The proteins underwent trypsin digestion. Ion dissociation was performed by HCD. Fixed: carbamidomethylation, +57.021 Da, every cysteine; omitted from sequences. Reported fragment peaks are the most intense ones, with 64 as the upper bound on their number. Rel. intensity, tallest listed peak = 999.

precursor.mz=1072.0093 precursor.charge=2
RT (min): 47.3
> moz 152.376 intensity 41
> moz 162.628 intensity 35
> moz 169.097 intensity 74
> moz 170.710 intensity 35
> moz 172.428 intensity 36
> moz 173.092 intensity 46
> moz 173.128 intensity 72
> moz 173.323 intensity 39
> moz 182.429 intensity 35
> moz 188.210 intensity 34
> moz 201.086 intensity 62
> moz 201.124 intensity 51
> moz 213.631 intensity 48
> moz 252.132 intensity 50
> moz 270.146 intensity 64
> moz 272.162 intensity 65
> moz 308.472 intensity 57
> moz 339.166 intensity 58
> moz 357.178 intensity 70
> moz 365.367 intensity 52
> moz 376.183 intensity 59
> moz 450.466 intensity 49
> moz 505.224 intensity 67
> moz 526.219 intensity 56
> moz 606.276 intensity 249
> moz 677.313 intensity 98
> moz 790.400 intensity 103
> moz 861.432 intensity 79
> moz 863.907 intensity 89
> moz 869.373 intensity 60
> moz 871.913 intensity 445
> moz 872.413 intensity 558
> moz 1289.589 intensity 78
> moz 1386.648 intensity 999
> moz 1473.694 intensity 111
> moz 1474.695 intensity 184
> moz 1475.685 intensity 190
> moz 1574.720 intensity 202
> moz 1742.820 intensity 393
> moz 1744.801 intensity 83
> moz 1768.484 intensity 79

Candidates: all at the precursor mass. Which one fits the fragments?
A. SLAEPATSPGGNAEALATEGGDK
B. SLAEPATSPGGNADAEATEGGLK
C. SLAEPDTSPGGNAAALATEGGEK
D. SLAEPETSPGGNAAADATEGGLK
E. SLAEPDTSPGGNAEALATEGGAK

Choice A (SLAEPATSPGGNAEALATEGGDK). b and y ion matches: 14 for A, 8 for B, 4 for C, 6 for D and 4 for E.

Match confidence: 0.99
Annotated peaks: 169.097 is PA internal, 173.092 is AT internal, 173.128 is a2, 201.086 is AE internal, 201.124 is b2, 252.132 is PAT-H2O internal, 270.146 is PAT internal, 272.162 is b3, 357.178 is PATS internal, 376.183 is y4, 505.224 is y5, 606.276 is y6, 677.313 is y7, 790.400 is y8, 861.432 is y9, 871.913 is y19 2+, 872.413 is y19 2+ M+1, 1289.589 is y14, 1386.648 is y15, 1473.694 is y16, 1474.695 is y16 M+1, 1574.720 is y17, 1742.820 is y19